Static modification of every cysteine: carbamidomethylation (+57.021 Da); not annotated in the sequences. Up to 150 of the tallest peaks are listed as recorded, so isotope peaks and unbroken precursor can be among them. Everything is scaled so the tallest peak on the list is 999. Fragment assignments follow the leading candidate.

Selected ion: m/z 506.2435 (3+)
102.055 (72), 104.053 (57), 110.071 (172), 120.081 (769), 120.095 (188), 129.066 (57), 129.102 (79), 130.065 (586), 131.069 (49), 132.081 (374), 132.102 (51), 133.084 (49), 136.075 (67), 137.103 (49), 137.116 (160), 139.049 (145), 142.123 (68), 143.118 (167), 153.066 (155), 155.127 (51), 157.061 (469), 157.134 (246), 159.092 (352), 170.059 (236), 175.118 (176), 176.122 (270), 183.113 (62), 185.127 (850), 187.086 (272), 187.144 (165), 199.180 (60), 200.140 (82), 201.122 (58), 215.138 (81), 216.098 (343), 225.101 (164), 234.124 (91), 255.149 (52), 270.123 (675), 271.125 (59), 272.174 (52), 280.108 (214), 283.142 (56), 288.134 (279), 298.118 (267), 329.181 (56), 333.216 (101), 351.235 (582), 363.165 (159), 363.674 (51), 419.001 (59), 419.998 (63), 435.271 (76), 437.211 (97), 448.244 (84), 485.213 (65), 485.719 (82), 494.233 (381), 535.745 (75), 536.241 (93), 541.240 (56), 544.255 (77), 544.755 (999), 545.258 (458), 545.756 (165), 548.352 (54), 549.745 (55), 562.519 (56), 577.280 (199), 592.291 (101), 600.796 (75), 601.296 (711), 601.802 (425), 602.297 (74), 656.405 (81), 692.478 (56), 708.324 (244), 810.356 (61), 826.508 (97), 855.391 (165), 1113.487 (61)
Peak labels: [(185.13, "y1"), (351.24, "y2"), (176.12, "y2^2"), (363.67, "y5^2"), (437.21, "y6^2"), (494.23, "y7^2"), (544.76, "y8^2"), (601.30, "y9^2"), (485.72, "y7-NH3^2"), (535.75, "y8-H2O^2"), (536.24, "y8-NH3^2"), (592.29, "y9-H2O^2"), (298.12, "b2-H2O"), (102.06, "a1"), (288.13, "a2"), (187.14, "int LT-CO"), (215.14, "int LT"), (216.10, "int TN"), (329.18, "int LTN"), (363.17, "int TNF"), (104.05, "immonium M"), (120.08, "immonium F"), (159.09, "immonium W"), (545.26, "y8^2 iso1"), (545.76, "y8^2 iso2"), (601.80, "y9^2 iso1")]
Best candidate: EWLTNFMEDR(+10)R(+10) - 99%
Modified residues: a heavy SILAC label on R10 and a heavy SILAC label on R11 | Mass error: +2.9 ppm | Matched intensity: 52% | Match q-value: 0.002 | Precursor neutral mass: 1515.709 Da | Order not shown by the fragments: E1-W2, M7-D9

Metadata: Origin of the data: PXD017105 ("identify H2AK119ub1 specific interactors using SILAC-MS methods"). Origin (species): Homo sapiens. SILAC-labelled 293T nuclear extract; pull-down with biotinylated H2A or H2AK119ub1 mononucleosomes on streptavidin beads; light and heavy eluates combined, in-gel digested; nano-LC-MS/MS on Easy nLC 1000 with Q Exactive. The sample: strain: HEK293T; material: nuclear extract pull-down; extract: mononucleosome pull-down, in-gel digest; bait: H2AK119ub1 mononucleosome and unmodified H2A mononucleosome mixed. Enzyme: trypsin. Data were collected with HCD fragmentation on Q Exactive.